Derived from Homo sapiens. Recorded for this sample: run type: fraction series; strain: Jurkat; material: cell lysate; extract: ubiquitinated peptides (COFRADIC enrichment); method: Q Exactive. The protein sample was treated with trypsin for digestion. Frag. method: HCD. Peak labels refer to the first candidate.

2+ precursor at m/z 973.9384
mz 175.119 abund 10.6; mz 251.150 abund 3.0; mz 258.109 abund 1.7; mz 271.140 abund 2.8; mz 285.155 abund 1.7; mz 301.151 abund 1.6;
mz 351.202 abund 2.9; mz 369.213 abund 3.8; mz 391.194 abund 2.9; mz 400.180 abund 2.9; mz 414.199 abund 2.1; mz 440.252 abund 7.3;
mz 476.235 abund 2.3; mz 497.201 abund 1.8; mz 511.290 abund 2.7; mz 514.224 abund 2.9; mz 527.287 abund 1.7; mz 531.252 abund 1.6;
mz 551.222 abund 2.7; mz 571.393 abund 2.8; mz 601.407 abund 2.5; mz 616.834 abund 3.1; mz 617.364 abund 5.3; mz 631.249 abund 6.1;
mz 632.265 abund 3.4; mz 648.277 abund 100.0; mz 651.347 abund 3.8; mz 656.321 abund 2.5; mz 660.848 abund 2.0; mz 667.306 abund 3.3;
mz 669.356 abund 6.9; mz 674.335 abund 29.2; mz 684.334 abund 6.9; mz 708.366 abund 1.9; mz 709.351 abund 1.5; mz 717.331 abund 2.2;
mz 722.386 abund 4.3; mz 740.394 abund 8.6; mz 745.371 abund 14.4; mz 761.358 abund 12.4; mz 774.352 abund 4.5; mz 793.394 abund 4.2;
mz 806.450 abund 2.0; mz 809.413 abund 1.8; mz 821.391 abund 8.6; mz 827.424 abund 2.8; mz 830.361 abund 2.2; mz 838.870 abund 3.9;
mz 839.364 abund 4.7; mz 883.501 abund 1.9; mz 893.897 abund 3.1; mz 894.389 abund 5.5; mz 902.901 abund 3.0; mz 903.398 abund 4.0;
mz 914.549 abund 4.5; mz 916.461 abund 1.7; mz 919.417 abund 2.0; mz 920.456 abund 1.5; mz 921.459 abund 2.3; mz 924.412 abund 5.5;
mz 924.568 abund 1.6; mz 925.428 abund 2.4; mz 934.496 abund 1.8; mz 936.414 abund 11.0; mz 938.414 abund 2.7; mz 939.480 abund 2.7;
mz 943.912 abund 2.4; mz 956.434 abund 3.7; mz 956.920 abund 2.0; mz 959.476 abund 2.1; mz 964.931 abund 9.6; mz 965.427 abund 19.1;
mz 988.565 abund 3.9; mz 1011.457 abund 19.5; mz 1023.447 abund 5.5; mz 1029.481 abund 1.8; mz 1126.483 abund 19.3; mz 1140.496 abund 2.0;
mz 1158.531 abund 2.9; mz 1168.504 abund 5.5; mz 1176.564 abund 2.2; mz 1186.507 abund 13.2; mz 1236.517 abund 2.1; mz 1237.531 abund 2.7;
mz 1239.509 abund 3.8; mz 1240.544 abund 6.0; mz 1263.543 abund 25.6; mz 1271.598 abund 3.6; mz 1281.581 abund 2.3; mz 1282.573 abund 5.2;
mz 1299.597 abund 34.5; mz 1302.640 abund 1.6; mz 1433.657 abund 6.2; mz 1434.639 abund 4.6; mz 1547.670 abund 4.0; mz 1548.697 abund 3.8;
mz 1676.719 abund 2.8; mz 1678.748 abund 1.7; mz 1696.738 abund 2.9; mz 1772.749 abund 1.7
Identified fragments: 175.119 -> y1+ +R, 391.194 -> y3+ +SE, 551.222 -> y4+ +C(+57.02), 648.277 -> y5+ +P, 761.358 -> y6+ +I, 924.412 -> y7+ +Y, 1011.457 -> y8+ +S, 1126.483 -> y9+ +D, 1263.543 -> y10+ +H, 632.265 -> y10++, 1433.657 -> y11+ +K(+42.01), 717.331 -> y11++, 1547.670 -> y12+ +N, 774.352 -> y12++, 1676.719 -> y13+ +E, 838.870 -> y13++, 902.901 -> y14++ +Q, 938.414 -> y15++ +A, 271.140 -> b3+ +AAQ, 400.180 -> b4+ +E, 514.224 -> b5+ +N, 684.334 -> b6+ +K(+42.01), 821.391 -> b7+ +H, 936.414 -> b8+ +D, 1023.447 -> b9+ +S, 1186.507 -> b10+ +Y, 1299.597 -> b11+ +I, 1772.749 -> b15+, 631.249 -> y5-NH3+, 830.361 -> y13-NH3++, 893.897 -> y14-H2O++, 894.389 -> y14-NH3++, 497.201 -> b5-NH3+, 667.306 -> b6-NH3+, 1168.504 -> b10-H2O+, 1281.581 -> b11-H2O+, 1282.573 -> b11-NH3+, 793.394 -> a7+, 1271.598 -> a11+, 964.931 -> p-H2O++, 965.427 -> p-NH3++, 258.109 -> internal QE, 285.155 -> internal NK(+42.01), 414.199 -> internal ENK(+42.01), 839.364 -> y13++ 13C, 903.398 -> y14++ 13C
Possible peptides:
* AAQENK(+42.01)HDSYIPC(+57.02)SER (firm, 99%)
Elemental formula: C80H123N25O30S
Monoisotopic mass: 1945.8588 Da
Error: +1.7 ppm
Matched intensity: 67%
Bond coverage: 14 of 15
Species: Homo sapiens
Neutral mass: 1945.862 Da
Order not shown by the fragments: S14-E15